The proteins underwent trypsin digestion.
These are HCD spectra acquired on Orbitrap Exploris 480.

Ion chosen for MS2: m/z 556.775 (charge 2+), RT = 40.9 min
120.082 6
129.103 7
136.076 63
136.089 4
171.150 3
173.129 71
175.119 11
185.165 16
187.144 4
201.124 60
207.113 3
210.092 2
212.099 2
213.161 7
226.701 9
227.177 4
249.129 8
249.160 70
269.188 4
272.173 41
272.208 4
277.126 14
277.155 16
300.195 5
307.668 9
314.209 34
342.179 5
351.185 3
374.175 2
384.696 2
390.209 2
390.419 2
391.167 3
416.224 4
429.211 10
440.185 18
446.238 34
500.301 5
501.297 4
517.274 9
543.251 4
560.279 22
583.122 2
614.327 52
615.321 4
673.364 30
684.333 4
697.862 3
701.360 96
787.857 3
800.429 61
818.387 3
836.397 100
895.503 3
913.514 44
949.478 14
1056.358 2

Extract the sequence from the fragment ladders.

The precursor m/z of 556.775 at charge 2+ translates to a neutral mass of 1111.535 Da.

y series, C-terminal end first, starting from the mass of water plus a proton (19.018):
y1 175.119: +156.101 = R
y 446.238: +271.119 = maybe D + R; order not shown
y 560.279: +114.041 = N
y 673.364: +113.085 = L/I
y 836.397: +163.033 = M(+31.99)
y 949.478: +113.081 = L/I
Step from the last y ion to MH+: 163.06 = Y

b-ion ladder, read starting at the N-terminus, from a single proton (1.007):
b2 277.155: +276.148 = maybe L/I + Y; order not shown
b3 440.185: +163.030 = M(+31.99)

What the steps support is YLM(diox)LN[271.119]R; they leave the rest open. L is written for L/I.

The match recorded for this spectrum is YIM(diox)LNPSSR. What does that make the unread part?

271.119: PSS, 271.117 by calculation
Its calculated mass is 1111.533 Da, and the precursor gives 1111.535.

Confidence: 90%
Annotation: y1 = 175.119, y4 = 446.238, y5 = 560.279, y6 = 673.364, y7 = 836.397, y8 = 949.478, b2 = 277.155, b3 = 440.185, y4-NH3 = 429.211, y5-NH3 = 543.251, y7-H2O = 818.387, a2 = 249.160, internal IM(diox)L = 390.209, internal M(diox)LN = 391.167, imm. Y = 136.076